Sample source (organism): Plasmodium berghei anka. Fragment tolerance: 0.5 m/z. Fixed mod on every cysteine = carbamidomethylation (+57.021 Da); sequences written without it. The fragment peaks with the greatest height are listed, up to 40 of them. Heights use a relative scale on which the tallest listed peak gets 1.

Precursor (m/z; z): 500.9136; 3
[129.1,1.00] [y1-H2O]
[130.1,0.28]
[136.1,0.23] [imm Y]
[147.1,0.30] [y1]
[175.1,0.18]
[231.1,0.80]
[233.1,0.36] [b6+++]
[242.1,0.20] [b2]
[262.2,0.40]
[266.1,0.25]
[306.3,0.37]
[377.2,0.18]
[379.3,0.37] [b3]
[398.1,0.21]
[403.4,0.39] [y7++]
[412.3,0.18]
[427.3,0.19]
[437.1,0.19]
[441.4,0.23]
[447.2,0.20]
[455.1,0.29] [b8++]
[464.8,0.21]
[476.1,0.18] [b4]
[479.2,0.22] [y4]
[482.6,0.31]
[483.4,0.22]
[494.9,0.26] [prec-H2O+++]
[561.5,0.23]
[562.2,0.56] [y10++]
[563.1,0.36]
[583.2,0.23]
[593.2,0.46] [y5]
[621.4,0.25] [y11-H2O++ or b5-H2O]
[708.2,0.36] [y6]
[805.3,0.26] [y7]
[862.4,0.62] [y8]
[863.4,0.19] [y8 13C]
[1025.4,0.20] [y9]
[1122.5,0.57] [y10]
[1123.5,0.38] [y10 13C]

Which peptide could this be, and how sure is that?
IKHPYGPDNCTAK
How sure: high

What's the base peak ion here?
That peak, m/z 129.1, is y1-H2O: the last residue (K), charge 1+ after loss of water.

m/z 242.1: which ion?
The peak at m/z 242.1 belongs to b2, i.e. the first 2 residues (IK), charge 1+.

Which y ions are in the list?
y1, y4, y5, y6, y7, y8, y9 and y10.

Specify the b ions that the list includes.
b2, b3, b4, b6 and b8.